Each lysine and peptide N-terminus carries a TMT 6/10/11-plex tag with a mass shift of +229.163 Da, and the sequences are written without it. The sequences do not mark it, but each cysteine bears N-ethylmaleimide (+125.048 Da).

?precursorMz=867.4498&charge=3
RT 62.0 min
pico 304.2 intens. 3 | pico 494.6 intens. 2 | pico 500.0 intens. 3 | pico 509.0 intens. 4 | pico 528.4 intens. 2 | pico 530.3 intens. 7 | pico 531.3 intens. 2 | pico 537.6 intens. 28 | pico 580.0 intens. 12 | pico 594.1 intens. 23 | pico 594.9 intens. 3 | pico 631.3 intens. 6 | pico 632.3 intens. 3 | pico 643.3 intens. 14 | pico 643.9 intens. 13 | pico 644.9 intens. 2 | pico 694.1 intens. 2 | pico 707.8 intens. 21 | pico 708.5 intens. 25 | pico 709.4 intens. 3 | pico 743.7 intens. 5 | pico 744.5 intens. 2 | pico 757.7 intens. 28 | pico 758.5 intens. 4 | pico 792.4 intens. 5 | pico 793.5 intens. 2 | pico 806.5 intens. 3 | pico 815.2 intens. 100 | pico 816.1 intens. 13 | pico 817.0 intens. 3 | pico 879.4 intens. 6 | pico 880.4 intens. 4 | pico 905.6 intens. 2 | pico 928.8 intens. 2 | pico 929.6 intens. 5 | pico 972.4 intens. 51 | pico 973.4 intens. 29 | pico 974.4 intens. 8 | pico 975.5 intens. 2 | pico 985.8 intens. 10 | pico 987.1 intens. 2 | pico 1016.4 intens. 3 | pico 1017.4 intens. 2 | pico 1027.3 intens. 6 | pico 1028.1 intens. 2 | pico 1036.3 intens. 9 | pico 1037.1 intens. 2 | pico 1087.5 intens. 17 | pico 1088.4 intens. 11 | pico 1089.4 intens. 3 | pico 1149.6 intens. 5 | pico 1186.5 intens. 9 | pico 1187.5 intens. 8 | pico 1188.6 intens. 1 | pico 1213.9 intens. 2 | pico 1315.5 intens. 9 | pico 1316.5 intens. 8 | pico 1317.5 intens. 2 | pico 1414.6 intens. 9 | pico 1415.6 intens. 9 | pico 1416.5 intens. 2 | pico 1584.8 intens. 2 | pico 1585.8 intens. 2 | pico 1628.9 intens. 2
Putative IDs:
- QYGTISHGIVEVDPMLTPEER [99%]
Mods: only the fixed ones | Formula: C111[13C]4H183N28[15N]O37S | Monoisotopic mass: 2599.3155 Da | Error: +4.6 ppm | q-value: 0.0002
Assigned peaks: 815.2 b13²⁺ | 972.4 y8 | 973.4 y8 isotope | 537.6 b8²⁺ | 757.7 b12²⁺ | 594.1 y10²⁺ or b9²⁺ | 707.8 b11²⁺ or y12²⁺ | 1087.5 y9 | 643.3 b10²⁺ | 1088.4 y9 isotope | 985.8 b16²⁺ | 1415.6 y12 isotope | 1315.5 y11 | 1186.5 y10 or b9 | 1036.3 b17²⁺ | 1414.6 y12 | 1316.5 y11 isotope | 530.3 y4 | 631.3 y5 | 879.4 b6 | 792.4 b5 | 509.0 b7²⁺ | 880.4 b6 isotope | 1016.4 b7 | 304.2 y2 | 632.3 y5 isotope | 928.8 b15²⁺ | 793.5 b5 isotope | 1017.4 b7 isotope | 1628.9 b13 | 531.3 y4 isotope

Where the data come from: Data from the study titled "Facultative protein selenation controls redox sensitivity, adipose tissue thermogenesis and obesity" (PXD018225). The sample material stems from Mus musculus. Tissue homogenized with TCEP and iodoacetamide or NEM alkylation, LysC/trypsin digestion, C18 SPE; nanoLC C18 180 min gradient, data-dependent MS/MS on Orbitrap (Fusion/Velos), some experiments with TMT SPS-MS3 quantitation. Protease for the digest: trypsin. Acquired on LTQ Orbitrap Velos with CID. The fragment scans are low resolution (about ±0.5 m/z).